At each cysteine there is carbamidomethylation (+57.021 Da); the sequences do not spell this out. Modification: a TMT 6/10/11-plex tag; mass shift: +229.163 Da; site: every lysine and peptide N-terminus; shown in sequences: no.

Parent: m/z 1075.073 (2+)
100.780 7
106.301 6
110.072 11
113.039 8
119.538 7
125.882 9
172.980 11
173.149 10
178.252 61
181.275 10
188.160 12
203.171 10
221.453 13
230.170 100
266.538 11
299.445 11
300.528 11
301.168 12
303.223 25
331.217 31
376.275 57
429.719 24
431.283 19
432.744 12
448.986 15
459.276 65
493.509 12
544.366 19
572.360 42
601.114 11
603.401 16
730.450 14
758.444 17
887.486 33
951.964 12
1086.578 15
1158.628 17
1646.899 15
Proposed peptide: TQLWEAQAEMENIK
Confidence in the match: 99%
Modified residues: only the fixed ones
Intensity explained: 56%
Source protein: Rab GTPase-binding effector protein 1 (RABEP1, Q15276)
Peaks accounted for:
230.170 → tag ion
303.223 → a1
331.217 → b1
376.275 → y1
431.283 → a2
459.276 → b2
544.366 → a3
572.360 → b3
603.401 → y3
758.444 → b4
887.486 → b5
1086.578 → b7

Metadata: The sample was prepared from Homo sapiens. Recorded for this sample: material: secretome (cell culture supernatant). Digested with trypsin. Analysis was carried out on Q Exactive.